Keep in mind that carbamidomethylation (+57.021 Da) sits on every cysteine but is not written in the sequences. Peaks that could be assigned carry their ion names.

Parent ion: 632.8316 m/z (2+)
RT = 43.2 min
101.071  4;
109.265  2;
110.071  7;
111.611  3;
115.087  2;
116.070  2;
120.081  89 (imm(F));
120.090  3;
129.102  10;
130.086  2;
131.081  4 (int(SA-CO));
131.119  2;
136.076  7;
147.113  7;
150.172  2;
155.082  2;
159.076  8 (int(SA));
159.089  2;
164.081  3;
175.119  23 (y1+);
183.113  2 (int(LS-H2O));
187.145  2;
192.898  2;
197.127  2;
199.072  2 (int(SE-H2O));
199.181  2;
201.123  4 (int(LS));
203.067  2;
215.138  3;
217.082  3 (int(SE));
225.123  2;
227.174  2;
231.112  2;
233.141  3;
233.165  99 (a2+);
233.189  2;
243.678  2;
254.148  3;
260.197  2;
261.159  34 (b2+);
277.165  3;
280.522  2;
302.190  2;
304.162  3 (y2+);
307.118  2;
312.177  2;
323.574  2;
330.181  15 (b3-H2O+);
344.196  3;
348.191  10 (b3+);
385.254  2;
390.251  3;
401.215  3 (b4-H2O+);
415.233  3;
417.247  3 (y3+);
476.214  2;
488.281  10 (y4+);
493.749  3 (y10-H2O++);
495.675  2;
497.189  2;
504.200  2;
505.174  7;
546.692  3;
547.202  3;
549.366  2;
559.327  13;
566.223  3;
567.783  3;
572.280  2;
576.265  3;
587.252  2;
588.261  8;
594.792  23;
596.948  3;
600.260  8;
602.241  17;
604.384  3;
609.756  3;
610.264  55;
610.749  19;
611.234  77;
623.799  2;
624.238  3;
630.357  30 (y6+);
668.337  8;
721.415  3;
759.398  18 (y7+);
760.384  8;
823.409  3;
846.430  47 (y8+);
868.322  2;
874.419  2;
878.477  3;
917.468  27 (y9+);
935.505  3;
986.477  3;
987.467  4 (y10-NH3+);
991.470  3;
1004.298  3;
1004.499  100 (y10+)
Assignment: FLSASEAAALER (confidence 0.99)
Calculated monoisotopic mass: 1263.6459 Da
Matched intensity: 56%
Source protein: YjeF N-terminal domain-containing protein 3 (Yjefn3, F6W8I0)
Residues: 20-31
Stretches of unproven order: F1-L2

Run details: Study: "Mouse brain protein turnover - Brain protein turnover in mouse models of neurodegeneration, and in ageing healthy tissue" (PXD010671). The sample originates from Mus musculus. Conditions of this sample: medium: heavy lysine (13C6-lysine) diet. The protease used was trypsin. Instrument and fragmentation method: Q Exactive, HCD.